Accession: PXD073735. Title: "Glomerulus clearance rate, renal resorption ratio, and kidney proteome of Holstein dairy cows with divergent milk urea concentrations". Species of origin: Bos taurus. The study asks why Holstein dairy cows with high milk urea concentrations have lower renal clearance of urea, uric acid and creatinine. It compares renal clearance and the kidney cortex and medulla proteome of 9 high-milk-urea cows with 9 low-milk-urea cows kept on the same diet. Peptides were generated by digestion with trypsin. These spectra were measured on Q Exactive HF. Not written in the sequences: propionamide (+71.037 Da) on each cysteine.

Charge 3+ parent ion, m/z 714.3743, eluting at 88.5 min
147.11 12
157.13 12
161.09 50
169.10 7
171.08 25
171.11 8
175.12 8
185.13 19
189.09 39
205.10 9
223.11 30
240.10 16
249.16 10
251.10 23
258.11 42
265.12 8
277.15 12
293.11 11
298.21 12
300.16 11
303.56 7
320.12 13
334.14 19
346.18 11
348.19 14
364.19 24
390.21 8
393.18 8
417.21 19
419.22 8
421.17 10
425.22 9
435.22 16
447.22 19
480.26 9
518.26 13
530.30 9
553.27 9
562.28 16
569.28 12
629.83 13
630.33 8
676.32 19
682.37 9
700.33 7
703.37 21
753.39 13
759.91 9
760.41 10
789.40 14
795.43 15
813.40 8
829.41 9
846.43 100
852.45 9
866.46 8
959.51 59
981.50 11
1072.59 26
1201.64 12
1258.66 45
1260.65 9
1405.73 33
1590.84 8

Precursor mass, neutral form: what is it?
M = (m/z − 1.00728) × 3 = 2140.101 Da.

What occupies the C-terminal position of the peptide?
Lysine, K.

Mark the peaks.
147.11 y1+ +K
425.22 y3+ +FM
562.28 y4+ +H
676.32 y5+ +N
789.40 y6+ +L
846.43 y7+ +G
959.51 y8+ +L
480.26 y8++
1072.59 y9+ +I
1201.64 y10+ +E
1258.66 y11+ +G
629.83 y11++
1405.73 y12+ +F
703.37 y12++
759.91 y13++ +L
795.43 y14++ +A
189.09 b2+ +TS
829.41 y7-NH3+
171.08 b2-H2O+
258.11 b3-H2O+
421.17 b4-H2O+
161.09 a2+
157.13 int(LA-CO)
171.11 int(LG)
185.13 int(LA)
205.10 int(FG)
223.11 int(SY-CO)
249.16 int(YL-CO)
251.10 int(SY)
277.15 int(YL)
298.21 int(LAL)
300.16 int(GEI)
334.14 int(FGE)
346.18 int(SYL-H2O)
348.19 int(YLA)
364.19 int(SYL)
435.22 int(SYLA)
447.22 int(LFGE)
760.41 y13++ iso1

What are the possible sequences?
TSSYLALFGEILGLNHFMK
Confidence: 0.99
Alternatives: nothing close